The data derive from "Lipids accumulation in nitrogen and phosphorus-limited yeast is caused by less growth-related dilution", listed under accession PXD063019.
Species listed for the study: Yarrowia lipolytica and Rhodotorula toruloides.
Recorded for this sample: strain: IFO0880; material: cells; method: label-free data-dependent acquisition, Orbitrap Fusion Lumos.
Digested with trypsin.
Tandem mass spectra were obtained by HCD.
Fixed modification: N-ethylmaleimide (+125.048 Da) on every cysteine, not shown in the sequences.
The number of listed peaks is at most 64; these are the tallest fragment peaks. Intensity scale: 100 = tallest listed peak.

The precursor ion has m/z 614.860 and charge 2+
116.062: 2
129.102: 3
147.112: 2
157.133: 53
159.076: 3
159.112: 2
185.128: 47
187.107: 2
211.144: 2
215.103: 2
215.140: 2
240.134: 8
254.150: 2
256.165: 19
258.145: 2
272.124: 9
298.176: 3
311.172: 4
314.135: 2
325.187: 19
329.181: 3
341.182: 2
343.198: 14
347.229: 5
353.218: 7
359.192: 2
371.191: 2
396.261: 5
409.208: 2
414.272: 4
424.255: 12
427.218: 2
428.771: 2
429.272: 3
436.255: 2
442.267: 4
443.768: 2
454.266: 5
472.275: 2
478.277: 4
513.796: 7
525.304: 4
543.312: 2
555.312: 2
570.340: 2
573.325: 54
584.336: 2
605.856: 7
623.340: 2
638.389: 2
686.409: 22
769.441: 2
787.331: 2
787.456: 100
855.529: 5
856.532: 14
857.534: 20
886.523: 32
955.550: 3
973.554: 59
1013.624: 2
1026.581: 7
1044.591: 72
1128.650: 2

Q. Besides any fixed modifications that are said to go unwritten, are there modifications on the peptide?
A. None.

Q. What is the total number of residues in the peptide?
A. Length: 12 residues.

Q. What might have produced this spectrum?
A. ALASVTLPESLK
Match confidence: 0.99

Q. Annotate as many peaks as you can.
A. 129.10 y1-H2O | 147.11 y1 | 157.13 a2 | 159.08 AS internal | 159.11 SV-CO internal | 185.13 b2 | 187.11 SV internal | 211.14 LP internal | 215.14 TL internal | 240.13 ASV-H2O internal | 256.17 b3 | 258.15 ASV internal | 314.14 PES internal | 325.19 b4-H2O | 343.20 b4 | 347.23 y3 | 359.19 ASVT internal | 414.27 a5 | 424.26 b5-H2O | 427.22 LPES internal | 442.27 b5 | 443.77 y8++ | 478.28 y9-H2O++ | 513.80 y10-H2O++ | 525.30 b6-H2O | 543.31 b6 | 555.31 y5-H2O | 570.34 y11-H2O++ | 573.33 y5 | 605.86 precursor-H2O++ | 638.39 b7-H2O | 686.41 y6 | 769.44 y7-H2O | 787.46 y7 | 886.52 y8 | 955.55 y9-H2O | 973.55 y9 | 1026.58 y10-H2O | 1044.59 y10

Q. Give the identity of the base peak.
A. At m/z 787.456 the ion is y7, which denotes the last 7 residues (TLPESLK), charge 1+.

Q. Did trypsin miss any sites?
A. Missed sites: 0.